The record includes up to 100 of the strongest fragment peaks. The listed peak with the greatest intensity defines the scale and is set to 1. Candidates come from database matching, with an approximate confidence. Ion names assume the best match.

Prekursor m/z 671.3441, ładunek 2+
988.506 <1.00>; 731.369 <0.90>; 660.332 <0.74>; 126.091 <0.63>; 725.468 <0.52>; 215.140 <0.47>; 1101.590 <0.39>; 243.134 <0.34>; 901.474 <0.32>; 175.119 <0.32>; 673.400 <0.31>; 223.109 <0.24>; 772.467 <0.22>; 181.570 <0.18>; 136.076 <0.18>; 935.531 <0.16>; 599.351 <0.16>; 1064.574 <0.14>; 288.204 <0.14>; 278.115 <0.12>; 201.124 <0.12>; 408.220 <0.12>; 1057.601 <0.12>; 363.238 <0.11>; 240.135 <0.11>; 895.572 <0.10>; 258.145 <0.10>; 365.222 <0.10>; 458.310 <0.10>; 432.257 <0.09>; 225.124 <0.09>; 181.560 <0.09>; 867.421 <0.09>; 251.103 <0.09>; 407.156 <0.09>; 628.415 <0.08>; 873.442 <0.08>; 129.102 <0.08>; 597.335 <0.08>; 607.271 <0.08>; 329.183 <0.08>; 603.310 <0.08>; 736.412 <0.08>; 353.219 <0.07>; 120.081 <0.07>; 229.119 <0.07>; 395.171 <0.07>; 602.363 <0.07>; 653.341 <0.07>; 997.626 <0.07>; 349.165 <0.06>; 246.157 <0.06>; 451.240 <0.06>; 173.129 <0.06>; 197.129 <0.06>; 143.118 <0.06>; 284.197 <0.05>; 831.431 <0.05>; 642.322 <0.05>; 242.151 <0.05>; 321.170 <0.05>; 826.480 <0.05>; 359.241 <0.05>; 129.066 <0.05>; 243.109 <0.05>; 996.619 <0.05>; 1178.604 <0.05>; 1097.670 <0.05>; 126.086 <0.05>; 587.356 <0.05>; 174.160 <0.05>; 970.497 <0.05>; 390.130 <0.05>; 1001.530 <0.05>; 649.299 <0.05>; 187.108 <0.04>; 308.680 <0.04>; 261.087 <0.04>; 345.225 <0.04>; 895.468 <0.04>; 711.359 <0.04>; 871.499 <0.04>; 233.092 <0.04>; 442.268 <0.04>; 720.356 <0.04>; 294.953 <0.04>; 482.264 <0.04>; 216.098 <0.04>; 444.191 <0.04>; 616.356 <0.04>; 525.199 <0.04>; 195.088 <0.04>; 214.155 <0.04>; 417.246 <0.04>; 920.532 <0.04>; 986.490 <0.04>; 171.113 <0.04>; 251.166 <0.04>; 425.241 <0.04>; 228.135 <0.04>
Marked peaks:
y1 +R 175.119
y2 +A 246.157
y4 +VS 432.257
y5 +K[Acetyl] 602.363
y6 +A 673.400
y7 +V 772.467
y8 +Y 935.531
y9 +E 1064.574
b2 +YN 278.115
b3 +E 407.156
b2-NH3 261.087
b3-NH3 390.130
immonium K(ac)-NH3 126.091
immonium Y 136.076
immonium K(ac) 143.118
Best match: YNEYVAK[Acetyl]VSAR (prob. 98%)
Mods: acetylation on K7 | Formula: C60H92N16O19 | Theoretical neutral mass: 1340.6725 Da | Intensity explained: 20% | Cleavages seen: 8 of 10 | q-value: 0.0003 | Protein match: Fatty acid synthase subunit alpha (FAS2, P19097) | Residues: 1670-1680 | Order taken from the database: Y1-N2, V8-S9

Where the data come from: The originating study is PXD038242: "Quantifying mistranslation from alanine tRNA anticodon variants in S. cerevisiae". Sample origin: Saccharomyces cerevisiae. Sample conditions: material: cells; medium: medium lacking leucine and uracil. Proteins were cut into peptides with trypsin. Run on Orbitrap Eclipse, fragmented with HCD.